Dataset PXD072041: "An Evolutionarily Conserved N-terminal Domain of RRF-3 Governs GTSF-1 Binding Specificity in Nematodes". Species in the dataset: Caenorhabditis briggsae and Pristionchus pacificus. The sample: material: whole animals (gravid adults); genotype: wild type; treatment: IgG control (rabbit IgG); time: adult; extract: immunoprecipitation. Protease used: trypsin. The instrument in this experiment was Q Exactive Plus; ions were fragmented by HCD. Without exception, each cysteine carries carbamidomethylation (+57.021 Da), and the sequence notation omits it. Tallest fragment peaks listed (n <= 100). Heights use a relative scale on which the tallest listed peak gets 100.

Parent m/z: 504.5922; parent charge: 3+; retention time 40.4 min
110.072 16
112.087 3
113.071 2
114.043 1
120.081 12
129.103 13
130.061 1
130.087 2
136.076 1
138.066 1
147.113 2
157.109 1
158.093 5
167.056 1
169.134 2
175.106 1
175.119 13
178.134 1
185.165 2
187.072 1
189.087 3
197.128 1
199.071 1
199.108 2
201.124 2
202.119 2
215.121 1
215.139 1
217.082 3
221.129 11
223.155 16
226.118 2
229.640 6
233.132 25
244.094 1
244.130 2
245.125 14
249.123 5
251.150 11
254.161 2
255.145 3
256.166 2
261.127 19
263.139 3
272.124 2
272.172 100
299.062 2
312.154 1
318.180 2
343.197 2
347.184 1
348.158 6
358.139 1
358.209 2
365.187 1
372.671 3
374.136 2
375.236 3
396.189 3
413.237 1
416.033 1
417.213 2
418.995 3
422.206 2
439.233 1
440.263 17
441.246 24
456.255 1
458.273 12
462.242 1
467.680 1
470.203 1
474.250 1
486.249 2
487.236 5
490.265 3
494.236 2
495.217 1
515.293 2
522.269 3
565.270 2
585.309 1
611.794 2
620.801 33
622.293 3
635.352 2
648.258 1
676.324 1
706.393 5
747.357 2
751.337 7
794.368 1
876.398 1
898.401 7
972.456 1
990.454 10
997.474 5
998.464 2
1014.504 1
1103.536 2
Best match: HINEAGEFVKDPR
Assignment confidence: 99%
Mass error: +1.3 ppm
Bonds covered: 9 of 12
Peak annotations: 175.119 (y1), 272.172 (y2), 515.293 (y4), 474.250 (y8^2), 251.150 (b2), 494.236 (b4), 565.270 (b5), 622.293 (b6), 751.337 (b7), 898.401 (b8), 997.474 (b9), 620.801 (b11^2), 157.109 (y1-H2O), 158.093 (y1-NH3), 254.161 (y2-H2O), 255.145 (y2-NH3), 347.184 (b3-H2O), 611.794 (b11-H2O^2), 223.155 (a2), 187.072 (internal GE), 244.094 (internal NE), 244.130 (internal KD), 343.197 (internal VKD), 375.236 (internal FVK), 490.265 (internal FVKD), 110.072 (H immonium), 112.087 (R-NH3 immonium), 120.081 (F immonium)